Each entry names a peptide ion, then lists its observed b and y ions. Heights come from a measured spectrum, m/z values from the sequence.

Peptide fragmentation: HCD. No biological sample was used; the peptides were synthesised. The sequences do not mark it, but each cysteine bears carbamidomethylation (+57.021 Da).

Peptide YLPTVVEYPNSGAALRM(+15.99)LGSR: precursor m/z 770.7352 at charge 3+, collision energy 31
175.1190	38	y1
277.1547	160	b2
319.1725	8	y3
524.2900	13	y10++
574.3235	22	b5
579.2919	16	y5
624.8275	16	y12++
673.3539	672	y13++
754.8856	582	y14++
819.4069	808	y15++
868.9410	999	y16++
918.4753	482	y17++
968.9991	276	y18++
1017.5255	550	y19++

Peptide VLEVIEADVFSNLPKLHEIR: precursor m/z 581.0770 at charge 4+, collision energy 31
175.1190	76	y1
213.1598	476	b2
288.2030	159	y2
342.2024	439	b3
402.9033	32	y10+++
417.2456	49	y3
441.2708	176	b4
446.7718	161	y7++
451.9261	95	y11+++
484.9489	32	y12+++
503.3138	73	y8++
546.9703	41	y14+++
554.3548	39	b5
560.3353	124	y9++
603.8513	581	y10++
627.6791	73	y16+++
667.3886	53	y5
677.3855	999	y11++
683.3974	84	b6
726.9197	276	y12++
741.4108	35	y19+++
754.4345	56	b7
784.4332	350	y13++
819.9517	677	y14++
869.4615	123	b8
884.4730	565	y15++
892.5363	269	y7
941.0151	279	y16++
990.5493	38	y17++

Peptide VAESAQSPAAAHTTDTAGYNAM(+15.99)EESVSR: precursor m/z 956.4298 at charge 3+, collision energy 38
171.1128	999	b2
175.1190	221	y1
262.1510	169	y2
300.1554	220	b3
361.2194	105	y3
387.1874	94	b4
427.1896	19	y7++
448.2514	486	y4
458.2245	70	b5
577.2940	250	y5
586.2831	29	b6
673.3151	26	b7
706.3366	224	y6
853.3720	85	y7
924.4091	75	y8
942.9051	22	y17++
1013.9422	18	y19++
1038.4520	76	y9
1081.4764	20	b22++
1097.9871	21	y21++
1201.5154	29	y10
1258.5369	73	y11
1322.6335	24	b14
1329.5740	35	y12
1430.6216	61	y13
1545.6486	23	y14
1646.6963	44	y15
1666.7667	45	b18
1747.7439	29	y16

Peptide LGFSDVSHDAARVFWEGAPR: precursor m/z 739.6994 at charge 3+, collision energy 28
171.1128	156	b2
175.1190	43	y1
272.1717	34	y2
318.1812	112	b3
358.1797	13	y6++
400.2303	160	y4
405.2133	51	b4
520.2402	137	b5
529.2729	42	y5
559.2987	28	y9++
594.8173	52	y10++
619.3086	68	b6
628.8046	49	b12++
630.3358	326	y11++
678.3387	61	b13++
687.8493	210	y12++
706.3406	19	b7
715.3522	75	y6
751.8730	72	b14++
756.3787	394	y13++
799.8948	999	y14++
843.3995	23	b8
849.4290	412	y15++
862.4206	46	y7
906.9424	386	y16++
909.4339	55	b16++
950.4584	644	y17++
958.4265	49	b9
961.4890	25	y8
973.4632	30	b18++
1023.9927	148	y18++
1052.5034	302	y19++

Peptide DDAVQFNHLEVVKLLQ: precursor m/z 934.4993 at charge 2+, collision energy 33
147.0764	817	y1
231.0612	255	b2
260.1605	334	y2
302.0983	999	b3
373.2445	47	y3
401.1667	331	b4
501.3395	299	y4
529.2253	82	b5
539.8346	26	y9++
585.2647	61	b10++
600.4079	97	y5
634.7990	55	b11++
670.3903	31	y11++
676.2937	68	b6
699.4763	34	y6
734.4196	33	y12++
790.3366	24	b7
804.9227	338	b14++
828.5189	34	y7
861.4647	89	b15++
876.9858	22	y15++
927.3955	134	b8
941.6030	39	y8
1040.4796	119	b9
1078.6619	42	y9
1169.5222	240	b10
1192.7048	38	y10
1268.5906	272	b11
1367.6591	270	b12
1495.7540	34	b13

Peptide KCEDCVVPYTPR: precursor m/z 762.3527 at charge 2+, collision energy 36
175.1190	80	y1
272.1717	179	y2
289.1329	100	b2
373.2194	28	y3
418.1755	37	b3
533.2025	109	b4
633.3355	999	y5
693.2331	30	b5
732.4039	316	y6
792.3015	67	b6
831.4723	166	y7
891.3699	82	b7
991.5030	405	y8
1106.5299	235	y9
1235.5725	303	y10
1395.6031	260	y11

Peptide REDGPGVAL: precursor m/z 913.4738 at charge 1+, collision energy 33
286.1510	71	b2
401.1779	999	b3
456.2816	22	y5
458.1994	67	b4
513.3031	10	y6
555.2521	10	b5
612.2736	30	b6
711.3420	30	b7
757.3727	8	y8
782.3792	56	b8

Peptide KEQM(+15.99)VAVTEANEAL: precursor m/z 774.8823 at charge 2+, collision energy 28
132.1019	116	y1
203.1390	166	y2
452.2339	61	b8++
516.7551	128	b9++
517.2617	59	y5
533.2388	66	b4
552.2737	253	b10++
609.2952	136	b11++
632.3073	265	b5
646.3043	43	y6
673.8165	999	b12++
703.3444	308	b6
709.3350	91	b13++
747.3519	126	y7
802.4128	919	b7
903.4604	214	b8
1032.5031	301	b9
1103.5402	363	b10
1217.5830	95	b11

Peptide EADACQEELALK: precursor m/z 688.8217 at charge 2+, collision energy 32
147.1128	999	y1
201.0870	397	b2
260.1969	394	y2
316.1139	282	b3
331.2340	453	y3
387.1510	138	b4
444.3181	361	y4
495.7499	303	y8++
531.2684	131	y9++
547.1817	124	b5
573.3607	295	y5
702.4033	599	y6
830.4618	731	y7
990.4924	942	y8
1061.5295	382	y9
1176.5565	404	y10

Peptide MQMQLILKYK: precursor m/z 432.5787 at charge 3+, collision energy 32
147.1128	724	y1
260.1064	999	b2
276.1812	63	y4++
310.1761	815	y2
391.1468	168	b3
438.2711	411	y3
518.8148	147	y8++
519.2054	133	b4
551.3552	964	y4
632.2895	96	b5
664.4392	584	y5
777.5233	486	y6
905.5818	154	y7

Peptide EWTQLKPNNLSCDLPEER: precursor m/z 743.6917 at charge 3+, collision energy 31
175.1190	207	y1
265.6321	139	y4++
304.1616	323	y2
316.1292	156	b2
322.1741	11	y5++
417.1768	41	b3
433.2041	58	y3
459.7029	52	y7++
503.2189	16	y8++
530.2569	999	y4
545.2354	34	b4
556.2802	13	b9++
612.8222	11	b10++
643.3409	723	y5
658.3195	58	b5
722.3303	133	y12++
758.3679	364	y6
786.3777	220	y13++
842.9198	65	y14++
850.4091	13	b14++
898.9354	50	b15++
906.9491	37	y15++
918.3986	481	y7
957.4729	184	y16++
997.5101	24	b8
1005.4306	885	y8
1111.5531	53	b9
1118.5146	86	y9
1224.6372	14	b10
1232.5576	39	y10
1346.6005	17	y11
1443.6533	275	y12
1684.8323	10	y14

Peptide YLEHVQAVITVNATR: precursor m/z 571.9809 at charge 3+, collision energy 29
175.1190	104	y1
276.1666	37	y2
280.6612	44	y5++
347.2037	60	y3
385.6952	60	b6++
387.7271	37	y7++
421.2138	186	b7++
461.2467	543	y4
470.7480	40	b8++
543.2562	43	b4
560.3151	421	y5
642.3246	80	b5
661.3628	999	y6
719.8881	41	b13++
770.3832	118	b6
774.4468	606	y7
841.4203	587	b7
940.4887	496	b8
1053.5728	112	b9
1154.6205	35	b10